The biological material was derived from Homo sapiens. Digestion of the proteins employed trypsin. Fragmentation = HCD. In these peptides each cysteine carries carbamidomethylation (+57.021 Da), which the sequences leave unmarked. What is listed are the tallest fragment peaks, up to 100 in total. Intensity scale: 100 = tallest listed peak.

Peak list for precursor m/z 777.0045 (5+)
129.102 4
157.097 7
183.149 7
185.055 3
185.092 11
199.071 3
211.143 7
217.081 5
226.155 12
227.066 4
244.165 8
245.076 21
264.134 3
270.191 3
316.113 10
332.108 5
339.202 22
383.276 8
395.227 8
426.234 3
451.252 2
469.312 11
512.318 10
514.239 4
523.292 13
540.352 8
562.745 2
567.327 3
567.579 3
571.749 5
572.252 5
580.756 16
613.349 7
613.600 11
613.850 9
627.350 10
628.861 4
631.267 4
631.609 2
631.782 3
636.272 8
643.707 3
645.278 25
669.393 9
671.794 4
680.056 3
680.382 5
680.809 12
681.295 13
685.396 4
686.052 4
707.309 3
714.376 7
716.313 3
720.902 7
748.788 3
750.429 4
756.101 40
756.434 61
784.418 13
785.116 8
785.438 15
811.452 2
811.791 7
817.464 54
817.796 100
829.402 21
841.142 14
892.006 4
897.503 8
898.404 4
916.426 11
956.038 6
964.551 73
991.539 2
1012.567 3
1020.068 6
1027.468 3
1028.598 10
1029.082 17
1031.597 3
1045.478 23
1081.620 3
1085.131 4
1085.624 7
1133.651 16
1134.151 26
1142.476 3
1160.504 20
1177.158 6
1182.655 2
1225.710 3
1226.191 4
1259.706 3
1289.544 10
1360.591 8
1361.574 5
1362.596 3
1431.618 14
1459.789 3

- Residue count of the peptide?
  36 residues in total.

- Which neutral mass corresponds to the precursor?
  It comes to 3879.986 Da, via (m/z − 1.00728) × 5.

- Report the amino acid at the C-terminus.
  Lysine, K.

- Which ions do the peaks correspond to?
  817.796 (y23^3+ isotope), 964.551 (y18^2+), 756.434 (y21^3+ isotope), 817.464 (y23^3+), 756.101 (y21^3+), 1134.151 (y21^2+ isotope), 645.278 (b11^2+), 1045.478 (b9), 339.202 (internal-PLQ), 245.076 (internal-ED), 829.402 (b7), 1160.504 (b10), 1133.651 (y21^2+), 580.756 (b10^2+), 1431.618 (b13), 841.142 (y24^3+), 784.418 (y7), 226.155 (y2-H2O), 916.426 (b8), 469.312 (y4), 185.092 (internal-PS), 1289.544 (b11), 316.113 (internal-DEA), 512.318 (b4), 627.350 (b5), 669.393 (y6), 1360.591 (b12), 383.276 (b3), 244.165 (y2), 395.227 (internal-PSPL), 785.116 (y22^3+), 540.352 (y5), 897.503 (y8), 636.272 (b11-H2O^2+), 157.097 (internal-PS-CO), 211.143 (internal-PL), 183.149 (internal-PL-CO), 1085.624 (y20^2+ isotope), 714.376 (b6), 1177.158 (y22^2+), 956.038 (y18-NH3^2+), 1020.068 (y19-NH3^2+), 332.108 (internal-EDS), 217.081 (internal-SE), 572.252 (b10-H2O^2+ isotope), 571.749 (b10-H2O^2+), 514.239 (b9-H2O^2+), 671.794 (b12-H2O^2+), 227.066 (internal-ED-H2O), 686.052 (y19^3+), 129.102 (y1-H2O), 1085.131 (y20^2+), 426.234 (internal-SPLQ), 1027.468 (b9-H2O), 199.071 (internal-SE-H2O), 716.313 (b13^2+), 707.309 (b13-H2O^2+), 270.191 (b2), 1081.620 (y10)

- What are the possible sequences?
  RLLEDSDSEDEAAPSPLQPALRPNPTAILDEAPKPK
Assignment confidence: 99%

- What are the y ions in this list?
  y2, y4, y5, y6, y7, y8, y10, y18, y19, y20, y21, y22, y23 and y24.

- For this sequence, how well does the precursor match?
  Error in ppm: +0.2 (calculated m/z 777.0044).

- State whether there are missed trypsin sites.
  Number missed: 1, directly after R1.